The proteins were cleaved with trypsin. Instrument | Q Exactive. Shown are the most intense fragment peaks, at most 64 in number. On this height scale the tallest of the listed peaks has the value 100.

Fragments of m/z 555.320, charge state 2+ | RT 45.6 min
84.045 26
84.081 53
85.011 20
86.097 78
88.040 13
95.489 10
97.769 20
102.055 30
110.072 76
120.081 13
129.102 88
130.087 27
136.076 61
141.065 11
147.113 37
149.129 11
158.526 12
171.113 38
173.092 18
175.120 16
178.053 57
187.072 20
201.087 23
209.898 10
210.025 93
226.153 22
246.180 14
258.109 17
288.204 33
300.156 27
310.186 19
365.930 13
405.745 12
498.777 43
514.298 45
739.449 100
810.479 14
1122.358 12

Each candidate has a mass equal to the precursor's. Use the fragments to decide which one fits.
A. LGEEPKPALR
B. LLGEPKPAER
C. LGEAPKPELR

C (LGEAPKPELR). Ion types: b and y; matched: 7 for A, 2 for B and 9 for C.

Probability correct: 0.99
Peak assignments:
Imm-E-H2O 84.045
Imm-K-NH3 84.081
Imm-L/I 86.097
Imm-E 102.055
b2 171.113
y1 175.120
internal GEA 258.109
y2 288.204
b3 300.156
y7^2+ 405.745
y9^2+ 498.777
y4 514.298
y6 739.449
y7 810.479